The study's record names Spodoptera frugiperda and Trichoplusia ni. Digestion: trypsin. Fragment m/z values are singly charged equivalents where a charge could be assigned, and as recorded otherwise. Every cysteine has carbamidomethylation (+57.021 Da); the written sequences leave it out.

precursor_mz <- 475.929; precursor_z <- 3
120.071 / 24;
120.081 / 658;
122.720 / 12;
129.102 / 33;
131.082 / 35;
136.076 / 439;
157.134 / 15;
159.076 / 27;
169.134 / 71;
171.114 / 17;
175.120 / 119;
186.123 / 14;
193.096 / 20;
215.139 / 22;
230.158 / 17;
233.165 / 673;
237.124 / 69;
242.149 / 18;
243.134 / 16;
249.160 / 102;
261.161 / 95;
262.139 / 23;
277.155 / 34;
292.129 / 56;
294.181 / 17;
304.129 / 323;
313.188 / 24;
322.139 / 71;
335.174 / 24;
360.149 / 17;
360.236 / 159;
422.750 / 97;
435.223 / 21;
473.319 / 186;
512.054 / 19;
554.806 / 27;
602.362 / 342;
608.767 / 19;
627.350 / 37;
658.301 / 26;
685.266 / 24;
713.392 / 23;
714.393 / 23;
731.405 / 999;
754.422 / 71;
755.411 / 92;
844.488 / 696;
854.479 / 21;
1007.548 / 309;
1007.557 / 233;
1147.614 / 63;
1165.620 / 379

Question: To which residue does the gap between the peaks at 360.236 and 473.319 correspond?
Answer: That is a gap of 113.083, so it matches leucine or isoleucine (L/I) (residue mass 113.084).

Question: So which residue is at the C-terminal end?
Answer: R = arginine.

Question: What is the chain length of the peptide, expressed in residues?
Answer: It has 12 residues.

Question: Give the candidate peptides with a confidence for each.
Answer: FIGTYLEELGKR
P(correct): 99%

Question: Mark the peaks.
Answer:
Imm-F 120.081
internal GT-CO 131.082
Imm-Y 136.076
internal GT 159.076
internal IG 171.114
y1 175.120
internal GK 186.123
internal LE-CO 215.139
a2 233.165
internal LE 243.134
internal YL-CO 249.160
b2 261.161
internal YL 277.155
internal GTY-H2O 304.129
internal GTY 322.139
y3 360.236
y7 2+ 422.750
internal IGTY 435.223
y4 473.319
y9 2+ 554.806
y5 602.362
y6-H2O 713.392
y6 731.405
y7 844.488
y8 1007.548
y10-H2O 1147.614
y10 1165.620

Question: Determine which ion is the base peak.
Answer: Ion: y6. m/z: 731.405. Corresponds to the last 6 residues (EELGKR), charge 1+.

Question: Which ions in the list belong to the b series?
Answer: b2.

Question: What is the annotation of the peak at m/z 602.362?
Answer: Ion: y5. m/z: 602.362. Corresponds to the last 5 residues (ELGKR), charge 1+.